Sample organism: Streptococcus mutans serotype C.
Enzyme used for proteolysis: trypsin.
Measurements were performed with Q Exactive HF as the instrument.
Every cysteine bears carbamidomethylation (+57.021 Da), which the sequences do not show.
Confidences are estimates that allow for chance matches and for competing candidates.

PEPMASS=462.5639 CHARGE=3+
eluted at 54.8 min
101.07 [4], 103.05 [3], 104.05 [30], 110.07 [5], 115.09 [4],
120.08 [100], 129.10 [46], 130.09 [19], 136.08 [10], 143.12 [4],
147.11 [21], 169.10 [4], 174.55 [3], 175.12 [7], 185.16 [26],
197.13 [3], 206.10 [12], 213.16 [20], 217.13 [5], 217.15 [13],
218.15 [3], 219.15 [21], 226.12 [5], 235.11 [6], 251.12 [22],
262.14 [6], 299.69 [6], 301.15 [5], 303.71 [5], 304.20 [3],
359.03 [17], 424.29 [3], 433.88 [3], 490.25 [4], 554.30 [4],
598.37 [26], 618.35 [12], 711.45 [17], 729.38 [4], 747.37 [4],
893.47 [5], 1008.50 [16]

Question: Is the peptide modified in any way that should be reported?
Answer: None.

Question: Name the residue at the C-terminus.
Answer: K, that is, lysine.

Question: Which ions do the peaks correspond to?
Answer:
- 147.11: y1
- 262.14: y2
- 490.25: y4
- 618.35: y5
- 893.47: y7
- 1008.50: y8
- 554.30: y9^2+
- 129.10: y1-18
- 130.09: y1-17
- 729.38: y6-17
- 251.12: a2
- 101.07: imm(Q)
- 104.05: imm(M)
- 120.08: imm(F)

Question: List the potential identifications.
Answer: MFVDFQKEVDK
Conf.: 0.99

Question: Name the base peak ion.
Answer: The peak at m/z 120.08 is imm(F): the immonium ion of phenylalanine.

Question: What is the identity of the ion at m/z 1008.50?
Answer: The peak at m/z 1008.50 is the ion y8, which here means the last 8 residues (DFQKEVDK), charge 1+.

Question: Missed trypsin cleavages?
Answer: No cut occurred after K7, so the count is 1.